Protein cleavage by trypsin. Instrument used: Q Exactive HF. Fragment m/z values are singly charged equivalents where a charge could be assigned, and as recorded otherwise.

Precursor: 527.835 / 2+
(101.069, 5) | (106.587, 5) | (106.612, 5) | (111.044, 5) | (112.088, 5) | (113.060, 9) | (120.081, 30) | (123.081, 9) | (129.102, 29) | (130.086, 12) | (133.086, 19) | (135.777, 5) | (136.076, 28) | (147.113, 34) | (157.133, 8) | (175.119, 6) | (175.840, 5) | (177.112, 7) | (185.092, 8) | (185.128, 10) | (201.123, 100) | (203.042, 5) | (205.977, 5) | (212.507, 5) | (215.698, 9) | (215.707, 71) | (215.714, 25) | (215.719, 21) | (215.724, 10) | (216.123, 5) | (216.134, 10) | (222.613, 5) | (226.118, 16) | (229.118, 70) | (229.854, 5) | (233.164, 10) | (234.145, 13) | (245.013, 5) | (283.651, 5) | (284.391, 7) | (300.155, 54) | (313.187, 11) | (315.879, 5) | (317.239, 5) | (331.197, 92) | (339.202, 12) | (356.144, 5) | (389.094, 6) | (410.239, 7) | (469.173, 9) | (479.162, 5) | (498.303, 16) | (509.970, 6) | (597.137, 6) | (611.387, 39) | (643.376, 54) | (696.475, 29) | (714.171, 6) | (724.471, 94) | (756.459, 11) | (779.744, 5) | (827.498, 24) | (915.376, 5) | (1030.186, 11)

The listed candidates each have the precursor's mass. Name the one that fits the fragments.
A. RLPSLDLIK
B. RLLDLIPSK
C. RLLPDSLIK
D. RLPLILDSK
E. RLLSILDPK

B, namely RLLDLIPSK. The counts of b and y ions that match are 1 for A, 6 for B, 1 for C, 2 for D and 2 for E.

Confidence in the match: 0.99
Labelled peaks: imm. R-17 (112.088), y1-18 (129.102), y1-17 (130.086), y1 (147.113), y2-18 (216.134), y2 (234.145), y3-18 (313.187), y3 (331.197), b4 (498.303), b5 (611.387), a6 (696.475), b6 (724.471)